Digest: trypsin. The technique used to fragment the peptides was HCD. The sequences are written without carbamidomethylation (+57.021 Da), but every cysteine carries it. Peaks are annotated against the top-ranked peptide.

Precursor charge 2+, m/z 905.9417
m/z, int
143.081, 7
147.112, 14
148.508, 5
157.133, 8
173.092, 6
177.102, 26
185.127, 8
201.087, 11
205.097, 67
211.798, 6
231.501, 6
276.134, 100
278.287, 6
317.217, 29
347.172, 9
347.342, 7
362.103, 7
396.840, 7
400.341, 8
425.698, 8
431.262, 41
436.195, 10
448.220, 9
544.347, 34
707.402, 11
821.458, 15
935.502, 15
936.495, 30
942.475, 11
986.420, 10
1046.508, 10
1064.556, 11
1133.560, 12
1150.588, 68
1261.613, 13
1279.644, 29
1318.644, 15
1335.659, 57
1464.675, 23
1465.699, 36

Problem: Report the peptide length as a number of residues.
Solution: 17 residues long.

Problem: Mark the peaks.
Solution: internal AA at 143.081, y1 at 147.112, internal AE-CO at 173.092, a2 at 177.102, internal AE at 201.087, b2 at 205.097, b3 at 276.134, y3 at 317.217, b4 at 347.172, y4 at 431.262, internal YLNG at 448.220, y5 at 544.347, y6 at 707.402, y7 at 821.458, y8 at 935.502, y9-NH3 at 1046.508, y10-NH3 at 1133.560, y10 at 1150.588, y11-NH3 at 1261.613, y12-NH3 at 1318.644, y12 at 1335.659

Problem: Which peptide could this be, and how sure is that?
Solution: GFAAEGQSQNNYLNGLK
Certainty: 99%

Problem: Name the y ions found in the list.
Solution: y1, y3, y4, y5, y6, y7, y8, y10 and y12.

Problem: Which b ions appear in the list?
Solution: b2, b3 and b4.

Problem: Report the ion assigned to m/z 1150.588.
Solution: The identity of the m/z 1150.588 peak is y10: the last 10 residues (SQNNYLNGLK), charge 1+.

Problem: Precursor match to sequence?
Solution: Taking 905.9396 as the calculated m/z, the error equals +2.4 ppm.